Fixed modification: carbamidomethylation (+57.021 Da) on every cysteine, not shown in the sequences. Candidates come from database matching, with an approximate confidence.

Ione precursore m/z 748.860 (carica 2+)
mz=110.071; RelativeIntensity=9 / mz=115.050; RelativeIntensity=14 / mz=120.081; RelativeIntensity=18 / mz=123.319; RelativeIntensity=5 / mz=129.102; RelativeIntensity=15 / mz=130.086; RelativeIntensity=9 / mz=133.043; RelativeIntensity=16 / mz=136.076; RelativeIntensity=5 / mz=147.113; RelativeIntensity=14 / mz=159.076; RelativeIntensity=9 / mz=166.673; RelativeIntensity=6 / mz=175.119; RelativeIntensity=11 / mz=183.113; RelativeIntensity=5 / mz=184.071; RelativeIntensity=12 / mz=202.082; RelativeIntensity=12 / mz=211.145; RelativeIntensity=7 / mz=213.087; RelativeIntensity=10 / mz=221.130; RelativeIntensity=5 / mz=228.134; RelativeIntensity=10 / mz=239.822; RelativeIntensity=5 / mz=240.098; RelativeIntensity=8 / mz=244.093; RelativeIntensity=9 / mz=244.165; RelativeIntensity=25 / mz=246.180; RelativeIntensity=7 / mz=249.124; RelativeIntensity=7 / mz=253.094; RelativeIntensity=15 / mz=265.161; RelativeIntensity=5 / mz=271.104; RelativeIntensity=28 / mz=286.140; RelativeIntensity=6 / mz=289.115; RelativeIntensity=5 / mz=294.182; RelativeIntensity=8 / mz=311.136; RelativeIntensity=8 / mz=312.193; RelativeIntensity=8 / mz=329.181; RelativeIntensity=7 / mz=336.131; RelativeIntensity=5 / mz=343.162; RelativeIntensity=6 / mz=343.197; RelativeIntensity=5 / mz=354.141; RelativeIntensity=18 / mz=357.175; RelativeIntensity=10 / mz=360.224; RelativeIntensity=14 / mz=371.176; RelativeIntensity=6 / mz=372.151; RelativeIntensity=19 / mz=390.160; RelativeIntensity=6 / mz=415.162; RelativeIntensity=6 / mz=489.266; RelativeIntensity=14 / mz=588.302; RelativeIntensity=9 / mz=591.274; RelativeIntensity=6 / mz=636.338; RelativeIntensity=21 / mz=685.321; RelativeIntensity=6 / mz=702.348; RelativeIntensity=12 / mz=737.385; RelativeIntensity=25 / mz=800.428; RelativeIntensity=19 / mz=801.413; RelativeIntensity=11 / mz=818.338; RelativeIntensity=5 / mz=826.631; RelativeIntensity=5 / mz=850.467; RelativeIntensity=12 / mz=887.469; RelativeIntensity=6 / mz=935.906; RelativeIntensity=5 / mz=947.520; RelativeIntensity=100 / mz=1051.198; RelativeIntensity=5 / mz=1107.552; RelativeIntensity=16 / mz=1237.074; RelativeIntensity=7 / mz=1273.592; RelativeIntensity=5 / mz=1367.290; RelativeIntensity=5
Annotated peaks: {"147.113": "y1 +K", "246.180": "y2 +V", "360.224": "y3 +N", "489.266": "y4 +E", "636.338": "y5 +F", "737.385": "y6 +T", "850.467": "y7 +L", "947.520": "y8 +P", "1107.552": "y9 +C", "115.050": "b1 +[Carbamyl]-A", "202.082": "b2 +S", "289.115": "b3 +S", "390.160": "b4 +T", "129.102": "y1-H2O", "130.086": "y1-NH3", "343.197": "y3-NH3", "184.071": "b2-H2O", "271.104": "b3-H2O", "372.151": "b4-H2O", "211.145": "internal PL", "221.130": "internal TF-CO", "244.093": "internal EN", "249.124": "internal TF", "294.182": "internal PLT-H2O", "312.193": "internal PLT", "343.162": "internal ENV", "371.176": "internal CPL", "588.302": "internal PLTFE", "702.348": "internal PLTFEN", "120.081": "immonium F", "133.043": "immonium C(cam)"}
Hits:
1) [Carbamyl]-ASSTCPLTFENVK, probability 0.99
Formula: C63H101N17O23S | Calculated monoisotopic mass: 1495.6977 Da | Explained intensity: 63% | Cleavages seen: 12 of 12

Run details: The sample was sourced from Homo sapiens. Sample details: clinical group: histologically normal; time: adult; material: kidney; extract: basic reversed-phase peptide fractionation; method: basic reversed-phase fractionation, LTQ Orbitrap Velos; fraction: 06. Digestion protease: trypsin. MS/MS fragmentation: HCD.